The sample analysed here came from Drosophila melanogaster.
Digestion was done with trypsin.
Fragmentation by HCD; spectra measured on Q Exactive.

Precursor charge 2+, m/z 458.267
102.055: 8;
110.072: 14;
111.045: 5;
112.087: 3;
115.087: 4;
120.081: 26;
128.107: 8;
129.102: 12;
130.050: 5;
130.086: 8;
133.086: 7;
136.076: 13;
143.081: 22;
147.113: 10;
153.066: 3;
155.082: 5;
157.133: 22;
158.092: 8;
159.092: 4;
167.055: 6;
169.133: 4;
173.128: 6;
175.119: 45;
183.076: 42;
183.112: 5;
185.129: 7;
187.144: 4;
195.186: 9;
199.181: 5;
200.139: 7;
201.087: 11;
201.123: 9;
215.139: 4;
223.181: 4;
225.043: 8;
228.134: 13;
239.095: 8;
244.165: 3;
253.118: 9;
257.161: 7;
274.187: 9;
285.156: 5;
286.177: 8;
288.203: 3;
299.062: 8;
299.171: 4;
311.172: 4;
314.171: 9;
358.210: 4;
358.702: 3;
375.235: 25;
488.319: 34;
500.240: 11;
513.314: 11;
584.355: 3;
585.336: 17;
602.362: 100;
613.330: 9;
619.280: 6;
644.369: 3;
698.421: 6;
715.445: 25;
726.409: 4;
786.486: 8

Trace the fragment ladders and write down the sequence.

The precursor sits at m/z 458.267 with charge 2+, so the neutral mass is 914.519 Da.

y ladder, read from the C-terminal end, beginning with water plus a proton (19.018):
y1 175.119: +156.101 = R
y2 274.187: +99.068 = V
y3 375.235: +101.048 = T
y4 488.319: +113.084 = L/I
y5 602.362: +114.043 = N
y6 715.445: +113.083 = L/I
y7 786.486: +71.041 = A
Gap from the last y ion to MH+: 129.04 = perhaps E

b series read N-terminus first; origin at a proton (1.007):
b1 130.050: +129.043 = perhaps E
b2 201.087: +71.037 = A
b3 314.171: +113.084 = L/I

Sequence with mass gaps: [gap 129.043]ALNLTVR. L = Leu or Ile.

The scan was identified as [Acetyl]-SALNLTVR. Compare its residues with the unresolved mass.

[Acetyl]-S weighs 129.043, for the gap of 129.043.
The peptide's calculated mass is 914.519 Da.

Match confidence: 0.99
Ion assignments: 602.362 is y(5) | 175.119 is y(1) | 183.076 is b(2)-H2O | 488.319 is y(4) | 375.235 is y(3) | 715.445 is y(6) | 157.133 is AL-CO internal | 585.336 is y(5)-NH3 | 228.134 is LN internal | 201.087 is b(2) | 314.171 is b(3) | 274.187 is y(2) | 201.123 is TV internal | 786.486 is y(7) | 102.055 is a(1) | 286.177 is a(3) | 158.092 is y(1)-NH3 | 185.129 is AL internal | 257.161 is y(2)-NH3 | 200.139 is LN-CO internal | 698.421 is y(6)-NH3 | 173.128 is TV-CO internal | 183.112 is TV-H2O internal | 130.050 is b(1) | 215.139 is LT internal | 299.171 is ALN internal | 187.144 is LT-CO internal | 358.210 is y(3)-NH3 | 112.087 is immonium R-NH3 | 584.355 is y(5)-H2O